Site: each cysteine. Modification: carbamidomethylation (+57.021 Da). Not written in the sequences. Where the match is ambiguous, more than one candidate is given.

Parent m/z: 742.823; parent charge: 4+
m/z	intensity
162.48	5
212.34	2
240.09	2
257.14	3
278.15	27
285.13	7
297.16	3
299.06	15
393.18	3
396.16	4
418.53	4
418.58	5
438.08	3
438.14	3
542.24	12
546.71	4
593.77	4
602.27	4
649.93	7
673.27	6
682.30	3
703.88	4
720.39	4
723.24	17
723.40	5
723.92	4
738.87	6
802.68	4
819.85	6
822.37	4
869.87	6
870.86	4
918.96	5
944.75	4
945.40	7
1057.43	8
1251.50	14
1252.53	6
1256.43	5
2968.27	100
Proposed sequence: HFEQMKDDSIVCNIGHFDCEIDMK
P(correct): 90%
Also possible: none in contention
Elemental formula: C125H190N34O42S4 | Monoisotopic mass: 2967.2660 Da | Cleavages seen: 7 of 23 | Measured neutral mass: 2967.263 Da
Peak assignments:
  257.14 a2
  278.15 y2
  285.13 b2
  393.18 y3
  396.16 b3-H2O
  542.24 b4
  673.27 b5
  1057.43 y8
  1251.50 y10
  2968.27 precursor

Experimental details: Taxonomy: Carassius carassius. Experimental condition: material: brain; extract: phosphopeptides (TiO2 enrichment). The sample was digested using trypsin. What were the spectra measured on? Q Exactive.